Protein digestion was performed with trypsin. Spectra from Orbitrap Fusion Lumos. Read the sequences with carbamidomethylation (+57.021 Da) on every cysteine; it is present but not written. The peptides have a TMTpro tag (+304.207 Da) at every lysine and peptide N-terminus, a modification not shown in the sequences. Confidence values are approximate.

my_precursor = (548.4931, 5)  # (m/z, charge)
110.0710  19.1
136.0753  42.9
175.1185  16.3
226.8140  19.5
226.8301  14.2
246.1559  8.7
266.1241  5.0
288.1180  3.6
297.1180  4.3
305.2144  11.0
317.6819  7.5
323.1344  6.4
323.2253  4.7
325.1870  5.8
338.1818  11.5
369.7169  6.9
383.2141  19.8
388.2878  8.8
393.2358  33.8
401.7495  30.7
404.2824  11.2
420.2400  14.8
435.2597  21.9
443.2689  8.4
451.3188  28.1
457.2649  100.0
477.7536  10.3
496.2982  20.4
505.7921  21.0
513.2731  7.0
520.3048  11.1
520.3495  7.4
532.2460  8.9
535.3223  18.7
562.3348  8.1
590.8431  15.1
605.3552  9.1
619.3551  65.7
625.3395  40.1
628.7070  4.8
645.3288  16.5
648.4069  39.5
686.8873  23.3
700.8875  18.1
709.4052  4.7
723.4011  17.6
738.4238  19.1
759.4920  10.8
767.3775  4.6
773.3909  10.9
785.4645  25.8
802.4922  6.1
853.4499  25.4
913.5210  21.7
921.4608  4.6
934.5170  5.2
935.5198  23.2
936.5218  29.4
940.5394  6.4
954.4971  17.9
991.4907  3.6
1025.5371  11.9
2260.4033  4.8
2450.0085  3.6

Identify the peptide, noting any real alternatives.
#1 VMIHQPLGGYQGQATDIEIHAR [0.99]

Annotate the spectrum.
* 110.0710 = immonium H
* 136.0753 = immonium Y
* 175.1185 = y1
* 246.1559 = y2
* 266.1241 = internal HQ
* 288.1180 = internal ATD
* 305.2144 = intact tag
* 325.1870 = internal PLGG
* 369.7169 = y6^2
* 383.2141 = y3
* 393.2358 = b4^2
* 404.2824 = b1
* 457.2649 = b5^2
* 477.7536 = y8^2
* 496.2982 = y4
* 505.7921 = b6^2
* 513.2731 = y9^2
* 535.3223 = b2
* 562.3348 = b7^2
* 590.8431 = b8^2
* 619.3551 = b9^2
* 625.3395 = y5
* 648.4069 = b3
* 700.8875 = b10^2
* 738.4238 = y6
* 785.4645 = b4
* 853.4499 = y7
* 913.5210 = b5
* 954.4971 = y8
* 1025.5371 = y9

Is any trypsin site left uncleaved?
It has none.

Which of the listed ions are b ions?
b1, b2, b3, b4, b5, b6, b7, b8, b9 and b10.

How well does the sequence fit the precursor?
The m/z should be 548.4932 in theory, so the error is -0.1 ppm.